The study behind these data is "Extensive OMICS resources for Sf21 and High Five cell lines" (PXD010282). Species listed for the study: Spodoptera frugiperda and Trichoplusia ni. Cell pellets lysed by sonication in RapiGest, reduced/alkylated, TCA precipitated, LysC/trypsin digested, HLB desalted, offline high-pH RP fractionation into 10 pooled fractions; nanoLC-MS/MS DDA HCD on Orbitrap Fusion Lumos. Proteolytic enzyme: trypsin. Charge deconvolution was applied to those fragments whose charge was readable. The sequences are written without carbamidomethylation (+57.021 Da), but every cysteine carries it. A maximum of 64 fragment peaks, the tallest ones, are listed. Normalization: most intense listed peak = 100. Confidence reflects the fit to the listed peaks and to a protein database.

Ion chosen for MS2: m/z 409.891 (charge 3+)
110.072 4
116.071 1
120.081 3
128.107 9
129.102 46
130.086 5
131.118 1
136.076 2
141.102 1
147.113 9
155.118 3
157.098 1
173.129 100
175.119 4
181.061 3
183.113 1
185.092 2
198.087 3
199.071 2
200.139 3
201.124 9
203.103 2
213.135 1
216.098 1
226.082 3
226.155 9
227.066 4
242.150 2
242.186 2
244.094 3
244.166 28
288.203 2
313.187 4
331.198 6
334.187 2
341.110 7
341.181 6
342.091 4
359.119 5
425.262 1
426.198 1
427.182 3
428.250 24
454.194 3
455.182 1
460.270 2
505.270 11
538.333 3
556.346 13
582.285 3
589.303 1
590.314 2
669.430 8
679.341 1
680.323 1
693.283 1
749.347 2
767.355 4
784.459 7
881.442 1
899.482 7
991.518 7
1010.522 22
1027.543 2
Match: SIQDDIKPSPK (confidence 99%)
Molecular formula: C53H90N14O19
Calculated monoisotopic mass: 1226.6507 Da
Matched intensity: 78%
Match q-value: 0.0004
Observed mass: 1226.651 Da
Residues the ladder does not order: S1-I2
Labelled peaks:
- 129.102: y1-H2O
- 130.086: y1-NH3
- 147.113: y1
- 157.098: y3-H2O 2+
- 173.129: a2
- 183.113: b2-H2O
- 185.092: internal PS
- 201.124: b2
- 216.098: internal QD-CO
- 226.155: y2-H2O
- 242.150: internal IQ
- 242.186: internal IK
- 244.094: internal QD
- 244.166: y2
- 313.187: y3-H2O
- 331.198: y3
- 359.119: internal QDD
- 426.198: b4-H2O
- 427.182: b4-NH3
- 428.250: y4
- 505.270: y9-H2O 2+
- 538.333: y5-H2O
- 556.346: y5
- 669.430: y6
- 784.459: y7
- 899.482: y8
- 1010.522: y9-NH3
- 1027.543: y9